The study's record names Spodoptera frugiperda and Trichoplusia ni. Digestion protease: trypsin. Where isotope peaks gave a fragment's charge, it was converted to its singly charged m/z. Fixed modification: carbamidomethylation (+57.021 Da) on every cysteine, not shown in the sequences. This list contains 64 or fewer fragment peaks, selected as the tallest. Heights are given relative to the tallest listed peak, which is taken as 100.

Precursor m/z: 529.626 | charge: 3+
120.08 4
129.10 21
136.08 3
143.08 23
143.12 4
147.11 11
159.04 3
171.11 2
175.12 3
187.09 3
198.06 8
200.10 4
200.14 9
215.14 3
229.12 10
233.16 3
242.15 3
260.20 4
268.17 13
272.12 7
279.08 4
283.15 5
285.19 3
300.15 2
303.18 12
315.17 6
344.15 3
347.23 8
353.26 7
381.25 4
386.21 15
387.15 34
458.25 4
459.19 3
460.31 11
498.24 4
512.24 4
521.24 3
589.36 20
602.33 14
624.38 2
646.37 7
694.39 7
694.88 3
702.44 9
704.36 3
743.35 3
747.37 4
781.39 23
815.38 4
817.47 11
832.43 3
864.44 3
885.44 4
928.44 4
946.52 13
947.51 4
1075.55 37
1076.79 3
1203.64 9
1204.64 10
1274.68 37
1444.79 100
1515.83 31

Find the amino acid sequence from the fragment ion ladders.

A precursor at m/z 529.626 with charge 3+ means a neutral mass of 1585.856 Da.

y ladder from the C-terminus, baseline water + proton = 19.018:
y1 147.11: +128.09 = K
y2 260.20: +113.09 = L/I
y3 347.23: +87.03 = S
y4 460.31: +113.08 = L/I
y5 589.36: +129.05 = E
y6 702.44: +113.08 = L/I
y7 817.47: +115.03 = D
y8 946.52: +129.05 = E
y9 1075.55: +129.03 = E
y10 1203.64: +128.09 = K
y11 1274.68: +71.04 = A
y13 1444.79: +170.11 = maybe A + V, or G + L/I; order not shown
y14 1515.83: +71.04 = A
Taking the last y ion from MH+ leaves 71.03 = A

Series: b; read from: N-terminus; start: a proton (1.007):
b2 143.08: +142.07 = maybe A + A
b3 200.10: +57.02 = G
b(n) 885.44: +685.34 = an open gap

b 200.10 plus y 1274.68 differs from the neutral mass plus two protons by 113.09 = L/I

The matching peptide is AAGLAKEEDIELSLK; 1585.856 Da is its calculated mass. The masses do not tell L from I, so that choice is not read from the ladders.

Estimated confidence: almost certain
Assigned peaks:
  1444.79 y13
  1075.55 y9
  1274.68 y11
  1515.83 y14
  143.08 b2
  129.10 y1-H2O
  589.36 y5
  602.33 y10²⁺
  946.52 y8
  460.31 y4
  147.11 y1
  817.47 y7
  229.12 int DI
  1204.64 y10 isotope
  200.14 int AK
  702.44 y6
  1203.64 y10
  347.23 y3
  694.39 y12²⁺
  200.10 b3
  143.12 int GL-CO
  260.20 y2
  885.44 b9
  242.15 int AGL
  171.11 int GL